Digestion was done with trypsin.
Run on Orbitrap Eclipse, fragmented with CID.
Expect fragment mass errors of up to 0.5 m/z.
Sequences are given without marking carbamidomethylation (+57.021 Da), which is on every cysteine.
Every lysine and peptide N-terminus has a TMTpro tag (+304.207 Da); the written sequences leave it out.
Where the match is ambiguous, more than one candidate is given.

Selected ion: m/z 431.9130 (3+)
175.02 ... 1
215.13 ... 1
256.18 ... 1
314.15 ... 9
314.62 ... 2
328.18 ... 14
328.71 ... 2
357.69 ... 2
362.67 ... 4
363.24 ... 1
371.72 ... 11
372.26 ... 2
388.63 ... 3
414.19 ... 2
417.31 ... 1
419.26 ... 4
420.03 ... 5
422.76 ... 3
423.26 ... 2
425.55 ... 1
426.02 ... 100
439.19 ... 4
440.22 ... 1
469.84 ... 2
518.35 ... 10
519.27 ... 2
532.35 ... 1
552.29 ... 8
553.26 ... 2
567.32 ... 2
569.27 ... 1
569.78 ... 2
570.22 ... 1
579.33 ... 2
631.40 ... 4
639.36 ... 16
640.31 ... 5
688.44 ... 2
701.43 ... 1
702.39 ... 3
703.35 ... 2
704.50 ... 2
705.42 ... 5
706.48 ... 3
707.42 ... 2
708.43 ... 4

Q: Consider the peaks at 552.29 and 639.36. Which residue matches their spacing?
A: The residue matching the gap of 87.07 is serine (S), residue mass 87.03.

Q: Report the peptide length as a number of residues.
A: It contains 9 residues.

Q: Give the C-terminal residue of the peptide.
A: It is arginine (R).

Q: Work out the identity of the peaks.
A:
| m/z | ion |
|---|---|
| 439.19 | y3 |
| 552.29 | y4 |
| 639.36 | y5 |
| 388.63 | y6^2+ |
| 518.35 | b3 |
| 328.18 | b4^2+ |
| 371.72 | b5^2+ |
| 426.02 | parent-H2O^3+ |
| 440.22 | y3 13C |
| 519.27 | b3 13C |
| 553.26 | y4 13C |
| 640.31 | y5 13C |

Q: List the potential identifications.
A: VGGHSITYR [0.99]

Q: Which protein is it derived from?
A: Carbon monoxide oxidation accessory protein CoxG (KY5_4251, A0A291QC30), residues 50 to 58.

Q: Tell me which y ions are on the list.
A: y3, y4, y5 and y6.

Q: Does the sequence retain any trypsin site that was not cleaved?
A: None.

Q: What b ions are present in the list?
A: b3, b4 and b5.